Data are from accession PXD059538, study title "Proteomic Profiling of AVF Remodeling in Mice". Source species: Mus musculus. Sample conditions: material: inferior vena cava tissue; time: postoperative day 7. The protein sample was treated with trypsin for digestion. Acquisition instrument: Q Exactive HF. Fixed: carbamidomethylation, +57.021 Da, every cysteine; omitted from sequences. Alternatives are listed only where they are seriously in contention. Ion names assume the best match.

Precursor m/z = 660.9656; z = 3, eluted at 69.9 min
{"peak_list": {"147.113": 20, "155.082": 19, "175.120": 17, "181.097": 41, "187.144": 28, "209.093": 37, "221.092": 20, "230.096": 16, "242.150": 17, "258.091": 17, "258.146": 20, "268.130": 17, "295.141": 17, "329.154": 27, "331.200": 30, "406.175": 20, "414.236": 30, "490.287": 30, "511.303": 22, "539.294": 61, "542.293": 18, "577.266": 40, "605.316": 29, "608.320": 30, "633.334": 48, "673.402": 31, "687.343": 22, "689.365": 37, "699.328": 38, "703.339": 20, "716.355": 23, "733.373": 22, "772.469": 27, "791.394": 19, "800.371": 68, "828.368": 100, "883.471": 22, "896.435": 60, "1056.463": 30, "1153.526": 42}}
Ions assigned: 147.113 = y1, 230.096 = int PC-CO, 258.091 = int PC, 258.146 = y2-H2O, 329.154 = b3, 406.175 = b7-NH3++, 490.287 = y4, 539.294 = b5, 577.266 = y9++, 605.316 = y5, 699.328 = b6, 716.355 = y6-NH3, 733.373 = y6, 800.371 = a7, 828.368 = b7, 896.435 = y7, 1056.463 = y8, 1153.526 = y9
Candidate sequences:
#1 DGRPLCEPCYQDTLEK	high
Precursor error: +1.6 ppm
Share of listed intensity explained: 54%
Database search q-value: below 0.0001
From protein: Filamin-binding LIM protein 1 (Fblim1, Q71FD7)
Protein's organism: Mus musculus
Observed mass: 1979.875 Da